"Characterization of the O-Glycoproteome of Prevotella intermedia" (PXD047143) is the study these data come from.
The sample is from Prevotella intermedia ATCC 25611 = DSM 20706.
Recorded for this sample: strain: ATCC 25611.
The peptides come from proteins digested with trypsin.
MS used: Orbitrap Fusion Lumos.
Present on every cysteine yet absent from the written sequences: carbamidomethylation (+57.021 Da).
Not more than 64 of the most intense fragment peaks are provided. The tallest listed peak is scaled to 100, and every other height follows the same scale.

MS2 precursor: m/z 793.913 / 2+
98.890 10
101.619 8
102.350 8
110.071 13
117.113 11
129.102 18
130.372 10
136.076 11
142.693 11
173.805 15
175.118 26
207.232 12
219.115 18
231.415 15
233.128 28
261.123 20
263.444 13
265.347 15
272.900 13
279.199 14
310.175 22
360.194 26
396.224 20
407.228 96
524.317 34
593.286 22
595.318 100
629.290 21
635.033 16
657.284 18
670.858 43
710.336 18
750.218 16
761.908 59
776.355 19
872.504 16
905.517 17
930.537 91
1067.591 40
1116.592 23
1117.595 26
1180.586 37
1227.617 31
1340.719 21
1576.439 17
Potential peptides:
1) M[+15.9949]VLCHPGQIKPYK: firm
Modifications: oxidation on M1
Theoretical neutral mass: 1585.8109 Da
Intensity explained: 65%
Bond coverage: 6 of 12
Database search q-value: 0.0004
Protein match: Elongation factor Tu (tuf, A0A2G9IHV0)
Location: 292-304
Taxon: Prevotella intermedia
Residues whose order the peaks leave open: M1-V2, P6-K10, Y12-K13
Peak assignments: imm(H) = 110.071, y1-H2O = 129.102, imm(Y) = 136.076, a2 = 219.115, internal PY-CO = 233.128, internal PY = 261.123, y2 = 310.175, b3 = 360.194, internal PGQI = 396.224, y3 = 407.228, internal PGQIK = 524.317, b5-CH4SO = 593.286, a5 = 629.290, b5 = 657.284, y11^2+ = 670.858, precursor-CH4SO^2+ = 761.908, y8 = 930.537, y9 = 1067.591, b10-CH4SO = 1116.592, b10-CH4SO 13C = 1117.595, b10 = 1180.586, y10 = 1227.617, y11 = 1340.719